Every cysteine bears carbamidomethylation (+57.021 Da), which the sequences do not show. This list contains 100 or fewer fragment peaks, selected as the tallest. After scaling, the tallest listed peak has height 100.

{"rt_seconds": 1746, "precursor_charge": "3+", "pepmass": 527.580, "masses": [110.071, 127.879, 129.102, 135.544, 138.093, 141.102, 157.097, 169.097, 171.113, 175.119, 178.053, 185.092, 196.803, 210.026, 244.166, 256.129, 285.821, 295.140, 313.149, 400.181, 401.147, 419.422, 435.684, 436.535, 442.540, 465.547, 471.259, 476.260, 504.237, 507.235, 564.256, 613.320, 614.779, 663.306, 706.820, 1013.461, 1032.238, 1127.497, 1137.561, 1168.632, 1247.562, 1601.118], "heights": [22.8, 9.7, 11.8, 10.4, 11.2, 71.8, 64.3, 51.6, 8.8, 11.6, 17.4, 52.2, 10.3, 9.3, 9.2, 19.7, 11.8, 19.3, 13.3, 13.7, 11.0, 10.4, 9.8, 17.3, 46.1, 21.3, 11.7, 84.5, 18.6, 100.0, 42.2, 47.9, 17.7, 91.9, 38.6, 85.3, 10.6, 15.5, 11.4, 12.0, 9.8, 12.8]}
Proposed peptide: APSPTNPGMDHPFGR
Match probability: 99%
Chemical formula: C68H101N21O21S | Backbone bonds with an ion: 8 of 14 | From protein: Methyl-accepting chemotaxis protein (mcpA, P73008) | Taxon: Synechocystis sp. | Order not fixed by the main ion series: A1-P2, P7-D10, P12-G14
Assigned peaks:
175.119 → y1+
476.260 → y4+
613.320 → y5+
1013.461 → y9+
507.235 → y9++
1127.497 → y10+
564.256 → y10++
614.779 → y11++
663.306 → y12++
442.540 → y12+++
706.820 → y13++
169.097 → b2+
256.129 → b3+
141.102 → a2+
157.097 → internal-PS-CO
185.092 → internal-PS
295.140 → internal-PTN-H2O
313.149 → internal-PTN
400.181 → internal-SPTN
401.147 → internal-PGMD
110.071 → immonium H

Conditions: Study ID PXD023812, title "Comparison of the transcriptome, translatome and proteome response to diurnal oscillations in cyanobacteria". The origin of the sample is Synechocystis sp. PCC 6803 substr. GT-I. Sample details: strain: PCC 6803 substrain GT-I; material: cells; medium: BG-11; setting: turbidostat photobioreactor, artificial day-night light regime, 7% CO2. Proteins were proteolysed with trypsin. The instrument in this experiment was Q Exactive HF; ions were fragmented by HCD.